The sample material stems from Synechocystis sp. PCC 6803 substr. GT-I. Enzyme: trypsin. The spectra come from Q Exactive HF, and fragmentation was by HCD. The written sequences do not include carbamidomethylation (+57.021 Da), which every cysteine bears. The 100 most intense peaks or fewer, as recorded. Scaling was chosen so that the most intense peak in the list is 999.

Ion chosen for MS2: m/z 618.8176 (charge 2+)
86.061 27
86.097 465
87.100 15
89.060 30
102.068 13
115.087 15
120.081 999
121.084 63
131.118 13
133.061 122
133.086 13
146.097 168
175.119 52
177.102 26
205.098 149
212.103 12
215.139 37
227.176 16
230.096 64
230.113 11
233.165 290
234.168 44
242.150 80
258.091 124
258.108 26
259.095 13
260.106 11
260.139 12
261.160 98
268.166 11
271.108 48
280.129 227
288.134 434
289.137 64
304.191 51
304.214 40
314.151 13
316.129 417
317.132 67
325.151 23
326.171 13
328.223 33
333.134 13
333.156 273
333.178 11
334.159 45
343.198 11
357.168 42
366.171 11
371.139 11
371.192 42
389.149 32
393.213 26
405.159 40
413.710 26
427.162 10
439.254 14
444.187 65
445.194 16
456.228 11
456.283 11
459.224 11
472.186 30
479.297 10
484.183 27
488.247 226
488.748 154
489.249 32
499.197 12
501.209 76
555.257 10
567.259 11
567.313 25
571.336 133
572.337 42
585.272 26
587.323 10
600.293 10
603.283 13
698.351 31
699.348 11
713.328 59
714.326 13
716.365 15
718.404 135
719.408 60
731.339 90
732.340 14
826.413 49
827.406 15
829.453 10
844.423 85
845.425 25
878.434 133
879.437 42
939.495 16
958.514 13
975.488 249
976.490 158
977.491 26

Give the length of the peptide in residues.
Length: 11 residues.

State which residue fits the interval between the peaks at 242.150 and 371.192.
A residue mass of 129.043, that of glutamate (E), matches the observed gap of 129.042.

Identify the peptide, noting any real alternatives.
1. LQEMQTLLFGG (98%)

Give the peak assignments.
133.061 → y2
280.129 → y3
393.213 → y4
242.150 → b2
371.192 → b3
731.339 → b6
844.423 → b7
713.328 → b6-H2O
826.413 → b7-H2O
939.495 → b8-H2O
343.198 → a3
328.223 → internal TLL
371.139 → internal QEM-H2O
389.149 → internal QEM
456.283 → internal QTLL
86.097 → Imm-L/I
120.081 → Imm-F
87.100 → Imm-L/I isotope
121.084 → Imm-F isotope
714.326 → b6-H2O isotope
732.340 → b6 isotope
845.425 → b7 isotope

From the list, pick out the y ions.
y2, y3 and y4.

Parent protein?
Slr1301 protein (slr1301, P72839), residues 525 to 535.

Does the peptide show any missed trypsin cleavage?
No site was missed.